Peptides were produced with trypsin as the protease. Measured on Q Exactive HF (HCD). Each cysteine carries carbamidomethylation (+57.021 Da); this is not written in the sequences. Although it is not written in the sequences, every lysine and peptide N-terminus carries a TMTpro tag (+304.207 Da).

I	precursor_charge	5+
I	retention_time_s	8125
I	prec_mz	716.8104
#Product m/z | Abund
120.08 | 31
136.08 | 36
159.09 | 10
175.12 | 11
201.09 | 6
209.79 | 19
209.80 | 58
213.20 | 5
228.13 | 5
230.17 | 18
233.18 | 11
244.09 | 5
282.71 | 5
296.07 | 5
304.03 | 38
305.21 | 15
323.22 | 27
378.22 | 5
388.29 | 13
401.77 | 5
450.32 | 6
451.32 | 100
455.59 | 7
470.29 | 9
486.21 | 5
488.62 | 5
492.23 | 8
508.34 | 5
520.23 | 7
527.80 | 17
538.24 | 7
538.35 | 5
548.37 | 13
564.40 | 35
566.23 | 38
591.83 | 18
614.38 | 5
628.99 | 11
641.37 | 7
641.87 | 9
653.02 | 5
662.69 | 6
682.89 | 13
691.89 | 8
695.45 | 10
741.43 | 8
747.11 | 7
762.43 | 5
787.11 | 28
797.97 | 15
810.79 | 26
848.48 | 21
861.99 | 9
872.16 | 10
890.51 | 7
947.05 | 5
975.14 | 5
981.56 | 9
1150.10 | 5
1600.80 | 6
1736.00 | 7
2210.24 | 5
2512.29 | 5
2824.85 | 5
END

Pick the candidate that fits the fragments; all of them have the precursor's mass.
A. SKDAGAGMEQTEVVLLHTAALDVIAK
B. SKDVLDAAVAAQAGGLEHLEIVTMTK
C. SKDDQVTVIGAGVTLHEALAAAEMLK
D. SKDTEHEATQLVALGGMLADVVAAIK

Pick C, SKDDQVTVIGAGVTLHEALAAAEMLK. Matched b and y ion counts: 2 for A, 2 for B, 17 for C and 4 for D.

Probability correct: 99%
Annotation: 451.32 (y1), 564.40 (y2), 282.71 (y2^2), 695.45 (y3), 470.29 (b3^2), 527.80 (b4^2), 591.83 (b5^2), 641.37 (b6^2), 691.89 (b7^2), 741.43 (b8^2), 797.97 (b9^2), 861.99 (b11^2), 890.51 (b12^2), 787.11 (b17^3), 810.79 (b18^3), 848.48 (b19^3), 872.16 (b20^3), 682.89 (b7-H2O^2), 981.56 (b14-H2O^2), 201.09 (int EA), 228.13 (int QV), 244.09 (int DQ), 305.21 (intact tag), 641.87 (b6^2 13C)